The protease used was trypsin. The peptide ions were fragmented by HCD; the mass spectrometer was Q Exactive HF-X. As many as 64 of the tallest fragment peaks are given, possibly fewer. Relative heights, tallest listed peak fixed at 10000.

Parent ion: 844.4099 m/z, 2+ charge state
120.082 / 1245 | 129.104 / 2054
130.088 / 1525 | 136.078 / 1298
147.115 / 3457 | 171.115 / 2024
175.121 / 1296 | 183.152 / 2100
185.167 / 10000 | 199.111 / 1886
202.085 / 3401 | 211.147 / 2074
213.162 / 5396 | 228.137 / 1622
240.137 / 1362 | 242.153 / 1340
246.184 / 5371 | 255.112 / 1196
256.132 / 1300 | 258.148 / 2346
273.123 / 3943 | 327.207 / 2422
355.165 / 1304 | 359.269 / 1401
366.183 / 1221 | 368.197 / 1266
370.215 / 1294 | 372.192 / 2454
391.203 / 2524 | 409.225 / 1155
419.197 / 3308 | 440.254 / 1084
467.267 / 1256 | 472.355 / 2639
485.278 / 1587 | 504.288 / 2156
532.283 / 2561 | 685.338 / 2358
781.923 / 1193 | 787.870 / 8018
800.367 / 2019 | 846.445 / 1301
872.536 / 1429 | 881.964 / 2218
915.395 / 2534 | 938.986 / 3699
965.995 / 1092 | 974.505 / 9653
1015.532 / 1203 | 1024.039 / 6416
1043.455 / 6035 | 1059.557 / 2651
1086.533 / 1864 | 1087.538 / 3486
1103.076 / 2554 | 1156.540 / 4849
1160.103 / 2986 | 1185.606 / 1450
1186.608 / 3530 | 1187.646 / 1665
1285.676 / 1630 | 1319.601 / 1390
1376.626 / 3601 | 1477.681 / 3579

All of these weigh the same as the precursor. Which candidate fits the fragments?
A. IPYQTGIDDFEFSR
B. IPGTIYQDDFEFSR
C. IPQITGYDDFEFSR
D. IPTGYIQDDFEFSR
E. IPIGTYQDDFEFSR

Select D (IPTGYIQDDFEFSR). Tally of matched b and y ions: 8 for A, 10 for B, 8 for C, 13 for D and 9 for E.

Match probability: 99%
Interpreted peaks: 120.08 is imm F, 136.08 is imm Y, 175.12 is y1, 183.15 is a2, 211.15 is b2, 256.13 is PTG internal, 409.23 is y3, 419.20 is PTGY internal, 504.29 is a5, 532.28 is b5, 685.34 is y5, 787.87 is y13^2, 800.37 is y6, 915.40 is y7, 1043.46 is y8, 1156.54 is y9, 1319.60 is y10, 1376.63 is y11, 1477.68 is y12
Further peaks fit a co-eluting peptide: VLNSAVANAENNFSLDREDLIVK (3+, m/z 844.45): 147.12 is y1, 213.16 is b2, 246.18 is y2, 327.21 is b3, 359.27 is y3, 472.36 is y4, 485.28 is b5, 872.54 is y7